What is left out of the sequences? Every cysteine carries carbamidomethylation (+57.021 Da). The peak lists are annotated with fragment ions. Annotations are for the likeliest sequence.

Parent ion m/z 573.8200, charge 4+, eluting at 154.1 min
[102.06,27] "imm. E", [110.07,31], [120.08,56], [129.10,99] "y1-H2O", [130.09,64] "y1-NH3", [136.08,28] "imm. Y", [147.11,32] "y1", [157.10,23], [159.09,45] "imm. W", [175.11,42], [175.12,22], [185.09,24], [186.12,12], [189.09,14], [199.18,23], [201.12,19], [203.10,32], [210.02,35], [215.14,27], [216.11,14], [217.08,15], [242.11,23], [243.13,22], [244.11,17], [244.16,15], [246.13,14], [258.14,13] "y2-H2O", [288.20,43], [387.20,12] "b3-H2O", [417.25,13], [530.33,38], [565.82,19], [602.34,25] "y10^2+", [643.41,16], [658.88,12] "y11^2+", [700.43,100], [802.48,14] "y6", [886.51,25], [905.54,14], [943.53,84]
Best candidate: QYIISEELISEGKWVKLEK
Estimated probability: 60%

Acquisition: Organism of origin: Homo sapiens. Recorded for this sample: material: peripheral blood mononuclear cells; treatment: inflammatory stimulation plus dexamethasone; extract: cytoplasmic proteins. Proteolysis: trypsin. For these spectra the fragmentation method was HCD.